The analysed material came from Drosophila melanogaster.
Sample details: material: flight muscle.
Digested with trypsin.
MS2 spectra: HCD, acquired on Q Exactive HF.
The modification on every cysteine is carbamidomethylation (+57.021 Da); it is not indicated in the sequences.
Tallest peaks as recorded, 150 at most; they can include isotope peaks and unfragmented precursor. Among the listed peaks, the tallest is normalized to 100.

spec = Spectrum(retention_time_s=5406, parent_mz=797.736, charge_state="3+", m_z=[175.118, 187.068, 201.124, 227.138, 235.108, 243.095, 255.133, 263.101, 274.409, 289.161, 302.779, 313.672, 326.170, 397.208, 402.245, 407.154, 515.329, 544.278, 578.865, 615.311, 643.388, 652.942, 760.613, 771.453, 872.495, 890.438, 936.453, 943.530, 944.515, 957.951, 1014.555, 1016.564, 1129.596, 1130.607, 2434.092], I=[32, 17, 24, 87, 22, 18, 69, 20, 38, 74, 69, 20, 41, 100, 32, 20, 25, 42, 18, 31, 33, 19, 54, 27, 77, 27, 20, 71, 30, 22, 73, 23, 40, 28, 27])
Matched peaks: 175.12 [y1], 227.14 [a2], 255.13 [b2], 289.16 [y2], 326.17 [b3], 397.21 [b4], 402.25 [y3], 407.15 [int FGSD], 515.33 [y4], 544.28 [b5], 615.31 [b6], 643.39 [y5], 872.50 [y7], 890.44 [b8], 943.53 [y8], 1129.60 [y10], 1130.61 [y10 iso1]
Sequences that fit:
- (+26)-EVAAFAQFGSDLDAATQQLLNR (confidence 0.90)
Calculated mass: 2390.1866 Da | Backbone bonds with an ion: 14 of 21 | Protein: ATP synthase subunit alpha, mitochondrial (blw, P35381) | Location: 441-462 | Taxon: Drosophila melanogaster | Observed mass: 2390.186 Da